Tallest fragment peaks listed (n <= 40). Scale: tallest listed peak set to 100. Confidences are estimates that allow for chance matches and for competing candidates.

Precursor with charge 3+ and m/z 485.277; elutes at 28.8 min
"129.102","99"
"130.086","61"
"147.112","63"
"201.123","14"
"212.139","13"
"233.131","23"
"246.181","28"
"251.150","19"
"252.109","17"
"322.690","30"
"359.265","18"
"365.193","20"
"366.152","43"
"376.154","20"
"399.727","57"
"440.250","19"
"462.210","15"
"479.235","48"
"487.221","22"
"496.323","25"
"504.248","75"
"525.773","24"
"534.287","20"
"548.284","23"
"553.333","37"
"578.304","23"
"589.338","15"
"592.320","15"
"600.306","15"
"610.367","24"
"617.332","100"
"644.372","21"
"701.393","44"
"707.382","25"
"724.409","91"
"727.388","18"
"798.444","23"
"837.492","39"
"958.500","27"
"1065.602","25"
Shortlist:
* KM[+15.9949]IDILNNHIVK (confidence 99%)
Modifications: oxidation on M2
Elemental formula: C64H112N18O18S
Calculated monoisotopic mass: 1452.8123 Da
Backbone bonds with an ion: 9 of 11
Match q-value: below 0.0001
Taxon: Flavobacterium johnsoniae
Order not fixed by the main ion series: K1-I3
Fragment matches:
"129.102","99" "y1-H2O"
"130.086","61" "y1-NH3"
"147.112","63" "y1"
"201.123","14" "n/a"
"212.139","13" "b2-CH4SO"
"233.131","23" "n/a"
"246.181","28" "y2"
"251.150","19" "internal HI"
"252.109","17" "internal NH"
"322.690","30" "n/a"
"359.265","18" "y3"
"365.193","20" "internal NHI"
"366.152","43" "internal NNH"
"376.154","20" "internal M[+15.9949]ID"
"399.727","57" "n/a"
"440.250","19" "b4-CH4SO"
"462.210","15" "n/a"
"479.235","48" "internal LNNH"
"487.221","22" "b4-NH3"
"496.323","25" "y4"
"504.248","75" "b4"
"525.773","24" "n/a"
"534.287","20" "n/a"
"548.284","23" "b9^2"
"553.333","37" "b5-CH4SO"
"578.304","23" "n/a"
"589.338","15" "a5"
"592.320","15" "n/a"
"600.306","15" "b5-NH3"
"610.367","24" "y5"
"617.332","100" "b5"
"644.372","21" "n/a"
"701.393","44" "n/a"
"707.382","25" "y6-NH3"
"724.409","91" "y6"
"727.388","18" "n/a"
"798.444","23" "n/a"
"837.492","39" "y7"
"958.500","27" "b8"
"1065.602","25" "y9"

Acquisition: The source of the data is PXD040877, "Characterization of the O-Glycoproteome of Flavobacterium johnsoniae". Organism(s): Flavobacterium johnsoniae UW101. Enzymatic digestion was performed using trypsin. Mass spectrometer: Orbitrap Fusion Lumos.